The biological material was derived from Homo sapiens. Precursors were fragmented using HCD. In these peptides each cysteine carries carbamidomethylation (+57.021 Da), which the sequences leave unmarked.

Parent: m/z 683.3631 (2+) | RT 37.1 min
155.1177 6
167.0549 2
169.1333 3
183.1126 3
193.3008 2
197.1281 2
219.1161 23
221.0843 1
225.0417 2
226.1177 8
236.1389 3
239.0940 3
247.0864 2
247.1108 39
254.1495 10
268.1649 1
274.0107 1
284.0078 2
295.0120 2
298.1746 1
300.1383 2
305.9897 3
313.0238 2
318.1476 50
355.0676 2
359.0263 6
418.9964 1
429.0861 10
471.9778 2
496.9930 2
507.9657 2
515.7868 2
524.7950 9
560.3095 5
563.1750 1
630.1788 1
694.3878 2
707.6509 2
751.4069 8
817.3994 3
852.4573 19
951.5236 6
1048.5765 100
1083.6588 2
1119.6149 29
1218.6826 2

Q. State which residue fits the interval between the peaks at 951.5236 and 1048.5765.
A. gap=97.0529; residue=proline (P); residue mass=97.0528

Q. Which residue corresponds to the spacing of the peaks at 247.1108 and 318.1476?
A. Here the gap is 71.0368, a match for alanine (A) with its residue mass of 71.0371.

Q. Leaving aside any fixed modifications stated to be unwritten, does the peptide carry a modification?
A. Yes. What should be reported: oxidation on M1.

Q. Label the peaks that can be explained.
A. y_6 at 694.3878, y_7 at 751.4069, y_8 at 852.4573, y_9 at 951.5236, y_10 at 1048.5765, y_10^2 at 524.7950, y_11 at 1119.6149, y_11^2 at 560.3095, y_12 at 1218.6826, b_2 at 247.1108, b_3 at 318.1476, y_10-H2O^2 at 515.7868, b_2-CH4SO at 183.1126, b_3-CH4SO at 254.1495, b_3-H2O at 300.1383, a_2 at 219.1161, PV-CO internal at 169.1333, PV internal at 197.1281, VAP internal at 268.1649, PVT internal at 298.1746

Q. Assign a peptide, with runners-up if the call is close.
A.
- M[+15.9949]VAPVTGYSLGVR (confidence 99%)